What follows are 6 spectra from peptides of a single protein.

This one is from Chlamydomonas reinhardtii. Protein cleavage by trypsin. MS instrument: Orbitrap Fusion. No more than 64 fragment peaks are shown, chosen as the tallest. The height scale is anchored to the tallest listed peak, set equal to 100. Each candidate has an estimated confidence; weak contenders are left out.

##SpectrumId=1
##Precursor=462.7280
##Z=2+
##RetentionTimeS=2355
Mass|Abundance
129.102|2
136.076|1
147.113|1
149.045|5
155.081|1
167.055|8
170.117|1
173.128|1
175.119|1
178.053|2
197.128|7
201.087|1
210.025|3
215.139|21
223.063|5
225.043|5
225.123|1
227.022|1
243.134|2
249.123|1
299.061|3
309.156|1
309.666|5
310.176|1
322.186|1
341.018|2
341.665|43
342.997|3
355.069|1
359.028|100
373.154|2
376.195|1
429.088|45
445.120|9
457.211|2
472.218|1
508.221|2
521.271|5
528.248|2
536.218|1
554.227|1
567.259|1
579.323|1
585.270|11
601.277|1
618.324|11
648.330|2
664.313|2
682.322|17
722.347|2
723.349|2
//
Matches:
1. ELPGAM[Oxidation]YK (prob. 99%)
Matched peaks: 147.113 = y1 +K, 310.176 = y2 +Y, 457.211 = y3 +M[Oxidation], 528.248 = y4 +A, 585.270 = y5 +G, 682.322 = y6 +P, 341.665 = y6++, 243.134 = b2 +EL, 129.102 = y1-H2O, 521.271 = y5-CH4SO, 618.324 = y6-CH4SO, 309.666 = y6-CH4SO++, 225.123 = b2-H2O, 215.139 = a2, 373.154 = int. PGAM[Oxidation], 536.218 = int. PGAM[Oxidation]Y, 136.076 = Imm-Y

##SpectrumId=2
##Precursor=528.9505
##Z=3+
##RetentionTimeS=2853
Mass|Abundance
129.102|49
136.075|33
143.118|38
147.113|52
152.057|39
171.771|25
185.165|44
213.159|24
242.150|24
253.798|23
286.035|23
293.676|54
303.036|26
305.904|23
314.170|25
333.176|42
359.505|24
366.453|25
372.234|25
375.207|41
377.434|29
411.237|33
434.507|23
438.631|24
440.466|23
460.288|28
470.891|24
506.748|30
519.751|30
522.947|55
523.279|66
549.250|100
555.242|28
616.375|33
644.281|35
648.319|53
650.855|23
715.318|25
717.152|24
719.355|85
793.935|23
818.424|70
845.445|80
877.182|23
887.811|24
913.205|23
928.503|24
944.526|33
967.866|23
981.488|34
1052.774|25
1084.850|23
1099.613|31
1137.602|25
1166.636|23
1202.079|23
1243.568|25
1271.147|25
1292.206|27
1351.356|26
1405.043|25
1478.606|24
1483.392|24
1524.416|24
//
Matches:
1. QKPHIYVAVTDADK (prob. 99%)
Matched peaks: 147.113 = y1 +K, 333.176 = y3 +AD, 549.250 = y5 +TD, 648.319 = y6 +V, 719.355 = y7 +A, 818.424 = y8 +V, 981.488 = y9 +Y, 129.102 = y1-H2O, 293.676 = b5-H2O++, 375.207 = b6-H2O++, 522.947 = precursor-H2O+++, 523.279 = precursor-NH3+++, 136.075 = Imm-Y

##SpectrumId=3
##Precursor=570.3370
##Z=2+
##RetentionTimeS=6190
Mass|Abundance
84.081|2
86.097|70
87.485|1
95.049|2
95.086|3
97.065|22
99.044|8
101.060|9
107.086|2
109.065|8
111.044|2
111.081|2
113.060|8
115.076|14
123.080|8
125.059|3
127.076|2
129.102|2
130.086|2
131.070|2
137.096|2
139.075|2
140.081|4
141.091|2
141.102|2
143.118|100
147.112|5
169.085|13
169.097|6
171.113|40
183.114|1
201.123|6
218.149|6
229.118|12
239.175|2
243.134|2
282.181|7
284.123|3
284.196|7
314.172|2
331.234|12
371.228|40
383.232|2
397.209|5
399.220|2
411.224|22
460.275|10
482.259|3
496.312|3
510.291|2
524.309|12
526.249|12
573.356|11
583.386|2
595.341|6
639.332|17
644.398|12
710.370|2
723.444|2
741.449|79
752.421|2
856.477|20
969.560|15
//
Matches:
1. GILDPALEIAK (prob. 99%)
Matched peaks: 147.112 = y1 +K, 218.149 = y2 +A, 331.234 = y3 +I, 460.275 = y4 +E, 573.356 = y5 +L, 644.398 = y6 +A, 741.449 = y7 +P, 371.228 = y7++, 856.477 = y8 +D, 969.560 = y9 +L, 171.113 = b2 +GI, 284.196 = b3 +L, 399.220 = b4 +D, 129.102 = y1-H2O, 130.086 = y1-NH3, 201.123 = y2-NH3, 723.444 = y7-H2O, 143.118 = a2, 141.102 = int. PA-CO, 169.097 = int. PA, 229.118 = int. LD, 243.134 = int. LE, 282.181 = int. PAL, 284.123 = int. DPA, 314.172 = int. ALE, 397.209 = int. LDPA, 411.224 = int. PALE, 524.309 = int. PALEI, 595.341 = int. PALEIA, 84.081 = Imm-K-NH3, 86.097 = Imm-L/I

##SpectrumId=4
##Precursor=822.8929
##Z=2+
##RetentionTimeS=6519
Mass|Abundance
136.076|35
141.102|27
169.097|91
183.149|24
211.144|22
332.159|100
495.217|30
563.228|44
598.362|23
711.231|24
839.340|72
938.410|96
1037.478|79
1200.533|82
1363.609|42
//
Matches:
1. IPAYYVVFEGEDDK (prob. 99%)
Matched peaks: 563.228 = y5, 839.340 = y7 +FE, 938.410 = y8 +V, 1037.478 = y9 +V, 1200.533 = y10 +Y, 1363.609 = y11 +Y, 211.144 = b2 +IP, 183.149 = a2, 141.102 = int. PA-CO, 169.097 = int. PA, 332.159 = int. PAY, 136.076 = Imm-Y

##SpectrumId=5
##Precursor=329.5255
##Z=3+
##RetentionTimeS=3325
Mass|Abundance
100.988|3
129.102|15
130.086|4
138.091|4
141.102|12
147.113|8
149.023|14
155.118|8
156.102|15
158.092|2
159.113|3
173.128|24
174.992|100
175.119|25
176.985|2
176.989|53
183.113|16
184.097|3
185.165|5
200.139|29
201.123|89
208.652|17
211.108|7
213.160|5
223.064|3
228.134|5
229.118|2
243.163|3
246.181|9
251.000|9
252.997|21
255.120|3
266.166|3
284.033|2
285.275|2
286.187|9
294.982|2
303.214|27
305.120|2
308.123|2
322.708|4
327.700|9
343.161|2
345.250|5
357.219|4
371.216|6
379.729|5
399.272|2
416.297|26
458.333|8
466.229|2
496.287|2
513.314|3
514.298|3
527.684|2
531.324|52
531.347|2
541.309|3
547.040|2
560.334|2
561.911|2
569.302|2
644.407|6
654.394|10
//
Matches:
1. DINLDIKR (prob. 99%)
Matched peaks: 175.119 = y1 +R, 303.214 = y2 +K, 416.297 = y3 +I, 208.652 = y3++, 531.324 = y4 +D, 266.166 = y4++, 644.407 = y5 +L, 322.708 = y5++, 379.729 = y6++ +N, 229.118 = b2 +DI, 343.161 = b3 +N, 158.092 = y1-NH3, 286.187 = y2-NH3, 399.272 = y3-NH3, 200.139 = y3-NH3++, 513.314 = y4-H2O, 514.298 = y4-NH3, 371.216 = y6-NH3++, 211.108 = b2-H2O, 201.123 = a2, 228.134 = int. IN

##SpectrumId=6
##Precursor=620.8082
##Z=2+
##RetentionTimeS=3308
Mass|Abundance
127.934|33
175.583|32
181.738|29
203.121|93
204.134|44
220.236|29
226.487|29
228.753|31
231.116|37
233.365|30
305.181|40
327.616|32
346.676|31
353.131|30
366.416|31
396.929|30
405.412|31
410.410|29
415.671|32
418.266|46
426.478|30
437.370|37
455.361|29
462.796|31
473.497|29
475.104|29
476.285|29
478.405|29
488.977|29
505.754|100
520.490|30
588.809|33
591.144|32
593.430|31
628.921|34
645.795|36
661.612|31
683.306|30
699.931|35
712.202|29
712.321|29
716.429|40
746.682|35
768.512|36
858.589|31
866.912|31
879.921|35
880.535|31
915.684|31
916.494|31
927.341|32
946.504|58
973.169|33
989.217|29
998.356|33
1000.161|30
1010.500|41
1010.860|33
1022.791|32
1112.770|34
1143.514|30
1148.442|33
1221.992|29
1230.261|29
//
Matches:
1. MVM[Oxidation]M[Oxidation]GIQLTGK (prob. 99%)
Matched peaks: 204.134 = y2 +GK, 305.181 = y3 +T, 418.266 = y4 +L, 716.429 = y7 +GIQ, 1010.500 = y9 +M[Oxidation]M[Oxidation], 505.754 = y9++, 231.116 = b2 +MV, 946.504 = y9-CH4SO, 203.121 = a2, 588.809 = precursor-CH4SO++

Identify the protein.
valine--tRNA ligase (CHLRE_12g537100v5, A0A2K3D577).

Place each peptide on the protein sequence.
ELPGAMYK (320-327), IPAYYVVFEGEDDK (752-765), MVMMGIQLTGK (859-869), DINLDIKR (961-968), QKPHIYVAVTDADK (1163-1176), GILDPALEIAK (1226-1236).

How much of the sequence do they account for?
The peptides cover 66 of the 1299 residues, i.e. 5%.